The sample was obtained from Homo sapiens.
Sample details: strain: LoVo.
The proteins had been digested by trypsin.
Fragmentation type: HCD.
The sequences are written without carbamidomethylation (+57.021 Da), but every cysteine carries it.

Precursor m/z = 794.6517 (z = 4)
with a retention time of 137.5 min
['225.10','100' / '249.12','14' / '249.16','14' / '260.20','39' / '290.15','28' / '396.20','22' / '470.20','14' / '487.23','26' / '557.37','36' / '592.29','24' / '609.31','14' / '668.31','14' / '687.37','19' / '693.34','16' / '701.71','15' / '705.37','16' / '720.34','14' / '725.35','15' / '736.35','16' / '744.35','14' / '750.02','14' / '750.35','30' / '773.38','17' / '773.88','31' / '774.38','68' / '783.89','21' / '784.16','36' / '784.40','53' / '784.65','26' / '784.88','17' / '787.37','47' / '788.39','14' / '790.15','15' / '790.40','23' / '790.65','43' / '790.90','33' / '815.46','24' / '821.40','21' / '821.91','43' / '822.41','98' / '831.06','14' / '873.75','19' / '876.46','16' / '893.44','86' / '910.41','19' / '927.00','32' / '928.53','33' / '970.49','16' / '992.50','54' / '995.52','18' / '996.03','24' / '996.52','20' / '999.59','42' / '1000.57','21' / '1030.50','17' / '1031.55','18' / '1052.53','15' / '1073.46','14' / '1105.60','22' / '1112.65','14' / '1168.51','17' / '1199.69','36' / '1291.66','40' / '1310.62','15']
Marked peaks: 790.65 [precursor-NH3(4+)+i], 999.59 [y9], 260.20 [y2], 557.37 [y5], 1199.69 [y11], 790.90 [precursor-NH3(4+)+2i], 928.53 [y8], 927.00 [y17(2+)], 750.35 [b20(3+)+i], 815.46 [y7], 996.03 [y18(2+)+i], 592.29 [b5-NH3], 790.40 [precursor-NH3(4+)], 396.20 [b3], 910.41 [b8], 873.75 [b23(3+)], 995.52 [y18(2+)], 876.46 [y16(2+)], 701.71 [y19(3+)], 790.15 [precursor-H2O(4+)], 750.02 [b20(3+)], 1112.65 [y10], 1073.46 [b9], 609.31 [b5]
Putative peptide: [+43.0058]-SHKNVADDYIHTAACLHSLALEEPTVIK
P(correct): 99%
Competing matches: none in contention
PTMs: carbamylation on the N-terminus
Chemical formula: C138H219N39O45S
Mass error: +0.3 ppm
Share of listed intensity explained: 34%
Cleavages seen: 14 of 27
Source protein: Sorting nexin-5 (SNX5, Q9Y5X3)
Protein positions: 236-263
Order taken from the database: S1-K3, N4-V5, A6-D8, A13-H17, P24-V26, I27-K28